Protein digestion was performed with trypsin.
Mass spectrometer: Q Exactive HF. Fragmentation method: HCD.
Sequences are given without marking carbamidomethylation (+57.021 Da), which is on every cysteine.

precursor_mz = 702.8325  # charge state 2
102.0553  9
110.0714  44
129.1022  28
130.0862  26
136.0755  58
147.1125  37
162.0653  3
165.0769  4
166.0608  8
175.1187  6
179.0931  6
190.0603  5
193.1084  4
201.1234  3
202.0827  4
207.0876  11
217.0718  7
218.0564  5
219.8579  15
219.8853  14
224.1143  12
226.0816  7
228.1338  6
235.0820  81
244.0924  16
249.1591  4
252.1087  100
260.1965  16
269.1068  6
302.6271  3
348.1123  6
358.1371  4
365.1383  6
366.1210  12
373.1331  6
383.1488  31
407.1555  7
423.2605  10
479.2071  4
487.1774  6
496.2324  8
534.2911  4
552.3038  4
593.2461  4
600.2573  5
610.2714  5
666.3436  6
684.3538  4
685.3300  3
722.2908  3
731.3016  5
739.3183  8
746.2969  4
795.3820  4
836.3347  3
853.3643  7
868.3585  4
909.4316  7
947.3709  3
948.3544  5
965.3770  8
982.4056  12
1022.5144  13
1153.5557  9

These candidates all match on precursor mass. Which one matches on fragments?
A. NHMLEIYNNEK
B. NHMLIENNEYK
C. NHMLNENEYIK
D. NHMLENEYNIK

C

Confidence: 99%
Labelled peaks:
immonium E 102.0553
immonium H 110.0714
y1-H2O 129.1022
y1-NH3 130.0862
immonium Y 136.0755
y1 147.1125
a2 224.1143
int. NE-H2O 226.0816
int. LN 228.1338
b2-NH3 235.0820
int. NE 244.0924
b2 252.1087
y2 260.1965
int. HM 269.1068
int. NEN 358.1371
b3-H2O 365.1383
b3-NH3 366.1210
int. ENE 373.1331
b3 383.1488
int. NEY 407.1555
y3 423.2605
b4-NH3 479.2071
int. NENE 487.1774
b4 496.2324
y4-H2O 534.2911
y4 552.3038
b5-NH3 593.2461
b5 610.2714
y5 666.3436
b6-NH3 722.2908
b6 739.3183
y6 795.3820
b7-NH3 836.3347
b7 853.3643
y7 909.4316
b8-NH3 965.3770
b8 982.4056
y8 1022.5144
y9 1153.5557